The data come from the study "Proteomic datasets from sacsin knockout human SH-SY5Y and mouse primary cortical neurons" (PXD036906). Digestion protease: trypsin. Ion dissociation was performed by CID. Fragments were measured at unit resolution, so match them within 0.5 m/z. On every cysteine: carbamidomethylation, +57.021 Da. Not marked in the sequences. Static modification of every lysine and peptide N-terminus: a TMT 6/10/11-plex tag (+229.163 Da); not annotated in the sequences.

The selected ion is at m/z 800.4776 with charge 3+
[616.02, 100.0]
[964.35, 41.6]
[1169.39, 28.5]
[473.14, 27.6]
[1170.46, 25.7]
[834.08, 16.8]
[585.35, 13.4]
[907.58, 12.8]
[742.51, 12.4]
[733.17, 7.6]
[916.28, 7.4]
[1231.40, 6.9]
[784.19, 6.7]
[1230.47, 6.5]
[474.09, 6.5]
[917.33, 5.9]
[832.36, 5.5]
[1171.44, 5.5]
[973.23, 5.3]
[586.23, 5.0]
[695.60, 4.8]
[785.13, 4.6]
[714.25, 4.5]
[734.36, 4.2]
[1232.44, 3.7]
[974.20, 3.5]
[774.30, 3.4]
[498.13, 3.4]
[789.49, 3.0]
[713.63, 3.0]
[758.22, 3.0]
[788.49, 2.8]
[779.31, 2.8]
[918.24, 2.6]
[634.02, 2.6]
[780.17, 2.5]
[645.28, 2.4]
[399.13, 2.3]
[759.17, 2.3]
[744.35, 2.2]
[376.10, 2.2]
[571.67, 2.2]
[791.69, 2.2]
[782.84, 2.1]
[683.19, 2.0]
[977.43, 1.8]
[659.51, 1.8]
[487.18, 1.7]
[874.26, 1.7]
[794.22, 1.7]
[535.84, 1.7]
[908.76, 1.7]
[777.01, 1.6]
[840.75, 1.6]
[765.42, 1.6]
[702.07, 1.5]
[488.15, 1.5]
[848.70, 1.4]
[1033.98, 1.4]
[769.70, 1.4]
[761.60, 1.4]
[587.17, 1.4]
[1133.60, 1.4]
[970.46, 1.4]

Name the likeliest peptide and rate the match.
ISEMLLGPVPPGFVFLPK (99%)

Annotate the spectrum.
| m/z | ion |
|---|---|
| 376.10 | y1 |
| 473.14 | y2 |
| 474.09 | y2 M+1 |
| 585.35 | b9^2+ |
| 616.02 | y9^2+ |
| 713.63 | y11^2+ |
| 733.17 | y4 |
| 734.36 | y4 M+1 |
| 742.51 | y12^2+ |
| 784.19 | b13^2+ |
| 832.36 | y5 |
| 834.08 | b14^2+ |
| 907.58 | b15^2+ |
| 916.28 | b6 |
| 964.35 | b16^2+ |
| 973.23 | b7 |
| 974.20 | b7 M+1 |
| 1169.39 | b9 |
| 1170.46 | b9 M+1 |
| 1230.47 | y9 |

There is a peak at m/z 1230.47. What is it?
The peak at m/z 1230.47 comes from y9, that is, the last 9 residues (PPGFVFLPK), charge 1+.

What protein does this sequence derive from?
tRNA-dihydrouridine(47) synthase [NAD(P)(+)]-like (Dus3l, Q91XI1), residues 613 to 630.